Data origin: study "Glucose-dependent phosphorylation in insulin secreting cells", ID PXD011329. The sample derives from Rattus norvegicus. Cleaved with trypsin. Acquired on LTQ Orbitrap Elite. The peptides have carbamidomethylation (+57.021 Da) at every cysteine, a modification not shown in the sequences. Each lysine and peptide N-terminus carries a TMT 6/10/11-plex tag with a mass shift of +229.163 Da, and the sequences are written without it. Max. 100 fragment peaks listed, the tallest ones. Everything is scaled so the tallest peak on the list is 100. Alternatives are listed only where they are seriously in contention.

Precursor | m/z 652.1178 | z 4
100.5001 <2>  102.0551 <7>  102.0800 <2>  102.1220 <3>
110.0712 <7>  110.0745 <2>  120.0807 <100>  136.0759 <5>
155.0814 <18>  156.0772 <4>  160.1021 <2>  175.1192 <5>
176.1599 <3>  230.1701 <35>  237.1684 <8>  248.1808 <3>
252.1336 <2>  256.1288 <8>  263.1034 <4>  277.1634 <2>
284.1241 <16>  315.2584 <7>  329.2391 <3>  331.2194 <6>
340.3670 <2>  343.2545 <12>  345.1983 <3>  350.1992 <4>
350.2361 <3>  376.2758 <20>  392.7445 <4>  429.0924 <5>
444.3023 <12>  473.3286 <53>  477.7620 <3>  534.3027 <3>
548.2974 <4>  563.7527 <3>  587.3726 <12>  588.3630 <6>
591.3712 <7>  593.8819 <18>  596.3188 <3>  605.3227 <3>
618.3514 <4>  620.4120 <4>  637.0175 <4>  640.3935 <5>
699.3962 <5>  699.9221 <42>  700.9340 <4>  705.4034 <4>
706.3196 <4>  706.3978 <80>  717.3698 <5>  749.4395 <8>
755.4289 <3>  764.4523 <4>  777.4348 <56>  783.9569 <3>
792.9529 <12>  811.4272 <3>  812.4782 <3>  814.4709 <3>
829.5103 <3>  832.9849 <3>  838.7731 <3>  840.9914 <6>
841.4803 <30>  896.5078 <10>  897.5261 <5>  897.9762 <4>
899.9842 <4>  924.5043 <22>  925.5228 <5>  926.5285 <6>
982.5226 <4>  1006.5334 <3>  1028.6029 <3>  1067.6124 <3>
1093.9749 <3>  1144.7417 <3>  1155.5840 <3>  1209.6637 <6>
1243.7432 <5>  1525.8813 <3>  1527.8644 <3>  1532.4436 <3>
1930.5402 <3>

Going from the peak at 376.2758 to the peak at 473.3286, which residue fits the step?
The gap amounts to 97.0528; the matching residue is proline (P) at residue mass 97.0528.

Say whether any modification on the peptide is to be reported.
None.

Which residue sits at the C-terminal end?
K = lysine.

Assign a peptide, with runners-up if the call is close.
ITFDAFPGEPDKELNPK, 99%

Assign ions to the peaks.
y(1) 376.2758
y(2) 473.3286
y(2)^2 237.1684
y(3) 587.3726
y(6)^2 593.8819
y(8)^2 699.9221
y(10)^2 792.9529
y(11)^2 841.4803
b(1) 343.2545
b(2) 444.3023
b(3) 591.3712
b(4) 706.3978
b(5) 777.4348
b(6) 924.5043
y(5)-NH3 812.4782
a(1) 315.2584
a(5) 749.4395
a(6) 896.5078
internal-PG 155.0814
internal-FD 263.1034
internal-PGE 284.1241
imm E 102.0551
imm F 120.0807
tag ion 230.1701

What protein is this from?
Aminoacyl tRNA synthetase complex-interacting multifunctional protein 1 (Aimp1, Q4G079), residues 260 to 276.

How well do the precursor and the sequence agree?
The mass error is +0.5 ppm, as the calculated m/z is 652.1175.

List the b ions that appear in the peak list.
b1, b2, b3, b4, b5 and b6.

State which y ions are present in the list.
y1, y2, y3, y6, y8, y10 and y11.